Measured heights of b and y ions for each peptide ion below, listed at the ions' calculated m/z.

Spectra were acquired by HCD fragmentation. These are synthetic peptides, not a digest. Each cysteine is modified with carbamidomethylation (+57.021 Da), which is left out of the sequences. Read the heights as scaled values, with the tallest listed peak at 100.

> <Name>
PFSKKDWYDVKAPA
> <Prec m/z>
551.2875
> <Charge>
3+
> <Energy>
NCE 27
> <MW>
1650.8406
# m/z,Abundance,assignment
187.108,100,y2
733.377,57,b12^2
704.367,43,y12^2
777.901,23,y13^2
697.859,19,b11^2
258.145,16,y3
245.128,14,b2
526.764,14,b8^2
600.335,12,y6
633.811,12,b10^2
485.308,10,y5
584.277,10,b9^2
386.240,10,y4
763.398,9,y7
445.232,7,b7^2
352.192,5,b6^2
703.377,4,b6
332.160,4,b3
475.243,4,y8^2

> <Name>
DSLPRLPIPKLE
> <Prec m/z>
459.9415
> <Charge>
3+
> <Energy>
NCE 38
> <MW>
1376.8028
# m/z,Abundance,assignment
486.292,100,y4
682.388,46,b6
569.304,45,b5
261.145,44,y2
203.066,36,b2
389.239,29,y3
148.060,20,y1
531.837,18,y9^2
285.156,9,b5^2
243.650,8,y4^2
341.698,3,b6^2
599.376,2,y5
892.525,2,b8
696.429,2,y6
1062.667,2,y9
316.150,1,b3
779.441,1,b7
809.513,1,y7
483.311,1,y8^2
588.379,1,y10^2

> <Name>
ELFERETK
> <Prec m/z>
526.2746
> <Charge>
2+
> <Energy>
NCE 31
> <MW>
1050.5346
# m/z,Abundance,assignment
809.415,100,y6
248.160,48,y2
147.113,40,y1
405.211,35,y6^2
461.753,32,y7^2
662.347,32,y5
804.389,28,b6
243.134,24,b2
533.304,19,y4
905.436,18,b7
922.499,9,y7
675.346,7,b5
377.203,2,y3
331.677,1,y5^2

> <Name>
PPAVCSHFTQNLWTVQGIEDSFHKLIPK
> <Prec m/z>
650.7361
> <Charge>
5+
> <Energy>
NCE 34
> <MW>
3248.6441
# m/z,Abundance,assignment
244.166,100,y2
620.282,100,b11^2
676.824,53,b12^2
563.261,27,b10^2
692.385,22,y12^2
147.113,17,y1
756.414,11,y13^2
499.232,10,b9^2
357.250,9,y3
856.473,8,y15^2
896.408,8,b8
607.332,8,y10^2
749.340,8,b7
375.174,7,b7^2
805.949,7,y14^2
448.708,6,b8^2
542.811,5,y9^2
266.150,5,b3
1213.658,5,y10
820.388,4,b14^2
598.429,4,y5
195.113,4,b2
1084.615,3,y9
997.456,3,b9
365.218,3,b4
949.512,3,y16^2
485.298,3,y8^2
470.334,2,y4
633.344,2,y16^3

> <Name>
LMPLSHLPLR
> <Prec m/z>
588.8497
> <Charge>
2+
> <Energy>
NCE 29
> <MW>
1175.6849
# m/z,Abundance,assignment
466.787,100,y8^2
932.568,33,y8
722.431,12,y6
532.308,10,y9^2
361.719,6,y6^2
385.256,6,y3
245.132,6,b2
635.399,5,y5
835.515,4,y7
175.119,3,y1
498.340,2,y4
288.203,2,y2
418.261,2,y7^2

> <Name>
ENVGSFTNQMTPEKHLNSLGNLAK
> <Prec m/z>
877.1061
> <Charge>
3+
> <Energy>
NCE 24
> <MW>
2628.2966
# m/z,Abundance,assignment
1144.079,100,y21^2
244.093,60,b2
1072.052,36,y19^2
710.899,35,y13^2
998.518,35,y18^2
1115.568,30,y20^2
1193.613,27,y22^2
947.994,23,y17^2
343.161,19,b3
761.423,16,y14^2
826.943,13,y15^2
816.457,13,y8
890.972,8,y16^2
147.113,7,y1
597.851,6,y11^2
1066.600,6,y10
907.431,5,b16^2
1420.791,5,y13
929.541,5,y9
487.215,5,b5
218.150,4,y2
1150.042,4,b21^2
1242.103,4,b23^2
1206.584,4,b22^2
400.183,4,b4
502.298,3,y5
533.804,3,y10^2

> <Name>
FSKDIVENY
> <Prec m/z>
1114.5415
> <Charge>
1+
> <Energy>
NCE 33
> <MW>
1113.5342
# m/z,Abundance,assignment
478.230,100,b4
591.314,60,b5
690.382,26,b6
819.425,14,b7
363.203,11,b3
933.468,9,b8
296.124,6,y2
880.441,5,y7
425.167,3,y3
235.108,3,b2
182.081,2,y1

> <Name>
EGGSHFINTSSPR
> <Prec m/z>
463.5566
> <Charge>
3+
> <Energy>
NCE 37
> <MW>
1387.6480
# m/z,Abundance,assignment
446.236,100,y4
359.204,81,y3
272.172,76,y2
175.119,53,y1
547.283,51,y5
661.326,34,y6
136.589,13,y2^2
774.410,12,y7
921.479,10,y8
472.217,9,b9^2
615.252,8,b6
468.184,7,b5
728.336,2,b7
529.773,2,y9^2
630.310,1,y12^2
842.379,1,b8
187.071,1,b2
180.106,1,y3^2
274.145,1,y5^2

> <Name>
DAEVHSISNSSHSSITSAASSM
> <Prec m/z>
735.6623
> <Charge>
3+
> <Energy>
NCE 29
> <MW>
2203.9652
# m/z,Abundance,assignment
237.090,100,y2
150.058,74,y1
941.424,70,y10
941.432,70,b19^2
905.914,40,b18^2
776.355,37,b15^2
826.879,33,b16^2
767.360,31,y8
870.395,29,b17^2
324.122,24,y3
719.813,24,b14^2
984.948,23,b20^2
827.373,21,y17^2
552.241,19,b5
316.114,17,b3
632.781,10,b12^2
187.071,9,b2
752.357,7,b7
415.182,5,b4

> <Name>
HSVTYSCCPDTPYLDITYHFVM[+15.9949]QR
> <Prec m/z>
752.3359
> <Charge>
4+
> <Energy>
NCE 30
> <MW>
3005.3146
# m/z,Abundance,assignment
849.919,100,y13^2
1006.483,88,y16^2
588.278,54,b5
900.443,46,y14^2
995.371,37,b8
425.214,37,b4
675.310,30,b6
1097.520,24,y8
833.409,23,y6
835.340,22,b7
338.158,21,b6^2
719.861,14,y11^2
696.350,13,y5
1325.631,12,y10
175.119,11,y1
996.472,11,y7
1086.498,9,y17^2
450.213,8,y3
324.167,8,b3
957.956,8,y15^2
225.098,6,b2

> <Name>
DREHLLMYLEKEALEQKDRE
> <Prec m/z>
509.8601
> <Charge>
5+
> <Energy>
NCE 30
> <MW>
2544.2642
# m/z,Abundance,assignment
538.237,100,b4
632.324,72,y15^3
148.060,69,y1
529.758,66,b8^2
559.278,65,y9^2
594.629,64,y14^3
448.226,58,b7^2
382.706,57,b6^2
623.325,54,y10^2
326.164,48,b5^2
494.757,41,y8^2
419.188,38,y3
547.283,37,y4
269.622,34,b4^2
651.321,34,b5
338.175,34,y5^2
825.920,30,y13^2
650.821,27,b10^2
687.847,25,y11^2
744.389,24,y12^2
550.949,21,y13^3
586.300,19,b9^2
675.342,17,y5
415.886,17,y10^3
670.019,15,y16^3
543.608,14,b13^3
764.405,14,b6
895.445,14,b7
891.441,13,y14^2
519.929,13,b12^3
304.162,12,y2
814.909,11,b13^2
459.238,11,y7^2
496.595,10,y12^3
871.451,9,b14^2
402.696,8,y6^2
274.145,7,y4^2
804.385,7,y6
401.178,5,b3